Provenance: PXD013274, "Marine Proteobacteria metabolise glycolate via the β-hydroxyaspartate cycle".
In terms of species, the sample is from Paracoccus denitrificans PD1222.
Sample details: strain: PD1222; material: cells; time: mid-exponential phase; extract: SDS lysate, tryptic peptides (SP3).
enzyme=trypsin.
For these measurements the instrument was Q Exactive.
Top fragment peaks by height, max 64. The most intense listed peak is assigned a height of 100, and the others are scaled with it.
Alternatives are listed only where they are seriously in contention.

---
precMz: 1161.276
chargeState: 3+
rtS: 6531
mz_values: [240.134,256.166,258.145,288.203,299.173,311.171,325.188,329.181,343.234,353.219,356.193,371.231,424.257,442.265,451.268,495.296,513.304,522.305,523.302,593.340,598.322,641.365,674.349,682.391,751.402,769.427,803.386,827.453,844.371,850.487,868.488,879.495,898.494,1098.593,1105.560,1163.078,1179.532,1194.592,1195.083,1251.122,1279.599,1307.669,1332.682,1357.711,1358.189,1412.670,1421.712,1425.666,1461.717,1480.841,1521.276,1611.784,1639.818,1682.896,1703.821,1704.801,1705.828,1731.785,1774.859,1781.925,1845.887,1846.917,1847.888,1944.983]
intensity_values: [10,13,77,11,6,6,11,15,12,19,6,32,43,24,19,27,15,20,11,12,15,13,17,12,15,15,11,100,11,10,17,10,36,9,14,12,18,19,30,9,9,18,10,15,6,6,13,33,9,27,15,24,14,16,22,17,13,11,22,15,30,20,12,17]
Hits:
#1 SVALAAQQVLLGDATVVAAGGQESM[+15.9949]SLAPHAAYIR - 0.99
Elemental formula: C151H249N43O49S
Monoisotopic mass: 3480.8035 Da
Bonds covered: 22 of 34
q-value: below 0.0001
Source protein: Acetyl-CoA acetyltransferase (Pden_2026, A1B3M4)
Organism: Paracoccus denitrificans
Precursor neutral mass: 3480.806 Da
Order not shown by the fragments: S1-A3, G12-V16, G20-Q22, S24-M25, S26-L27, P29-H30, I34-R35
Peaks accounted for:
b3-H2O: 240.134
internal-ALA: 256.166
b3: 258.145
y2: 288.203
internal-VAAG: 299.173
a4: 343.234
b4-H2O: 353.219
internal-QQV: 356.193
b4: 371.231
b5-H2O: 424.257
b5: 442.265
y3: 451.268
b6-H2O: 495.296
b6: 513.304
y4: 522.305
y5: 593.340
b7: 641.365
b8-H2O: 751.402
b8: 769.427
y7: 827.453
b9-H2O: 850.487
b9: 868.488
y8: 898.494
y10: 1098.593
y24++: 1194.592
y24++ isotope: 1195.083
y25++: 1251.122
y26++: 1307.669
y12: 1332.682
y13: 1461.717
y33-NH3++: 1639.818
y16: 1703.821
y17: 1774.859
y18: 1845.887
y19: 1944.983
Further peaks fit a co-eluting peptide: IIQDQLSVFVNFDEPETATR, charge 2, m/z 1161.59; its peaks: b5 598.322, y6 674.349, y7 803.386, y10 1179.532, y12 1425.666